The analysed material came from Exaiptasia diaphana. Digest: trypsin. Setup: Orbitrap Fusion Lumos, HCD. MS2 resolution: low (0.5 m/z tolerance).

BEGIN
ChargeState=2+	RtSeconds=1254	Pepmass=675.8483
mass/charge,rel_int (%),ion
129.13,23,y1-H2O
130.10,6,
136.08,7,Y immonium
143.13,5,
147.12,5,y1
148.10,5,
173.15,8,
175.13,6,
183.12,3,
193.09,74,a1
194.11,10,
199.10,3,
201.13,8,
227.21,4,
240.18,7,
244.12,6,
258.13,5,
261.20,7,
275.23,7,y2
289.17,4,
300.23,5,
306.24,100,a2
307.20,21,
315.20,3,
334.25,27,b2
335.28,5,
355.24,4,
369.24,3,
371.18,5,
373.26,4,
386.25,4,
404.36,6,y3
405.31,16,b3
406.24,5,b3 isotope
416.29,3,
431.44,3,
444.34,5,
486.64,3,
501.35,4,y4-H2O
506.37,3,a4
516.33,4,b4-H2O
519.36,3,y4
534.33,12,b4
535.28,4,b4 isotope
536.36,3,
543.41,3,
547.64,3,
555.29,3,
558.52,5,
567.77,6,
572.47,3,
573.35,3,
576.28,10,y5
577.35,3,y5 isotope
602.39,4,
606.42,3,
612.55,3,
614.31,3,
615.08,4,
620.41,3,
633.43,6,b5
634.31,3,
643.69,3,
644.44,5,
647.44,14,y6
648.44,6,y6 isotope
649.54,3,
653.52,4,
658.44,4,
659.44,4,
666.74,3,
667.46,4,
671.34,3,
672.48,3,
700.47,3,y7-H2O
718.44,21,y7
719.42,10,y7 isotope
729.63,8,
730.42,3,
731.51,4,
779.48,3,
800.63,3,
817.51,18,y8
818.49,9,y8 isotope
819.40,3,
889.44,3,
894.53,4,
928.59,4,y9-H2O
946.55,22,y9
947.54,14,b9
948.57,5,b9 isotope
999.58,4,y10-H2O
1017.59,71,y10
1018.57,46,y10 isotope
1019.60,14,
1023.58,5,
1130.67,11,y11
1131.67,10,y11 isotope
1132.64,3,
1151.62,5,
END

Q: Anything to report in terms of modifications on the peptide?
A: Yes, specifically carbamidomethylation on the N-terminus.

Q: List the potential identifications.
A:
* [Carbamidomethyl]-YLAEVAAGDEKK: 85%
* none of these: 15%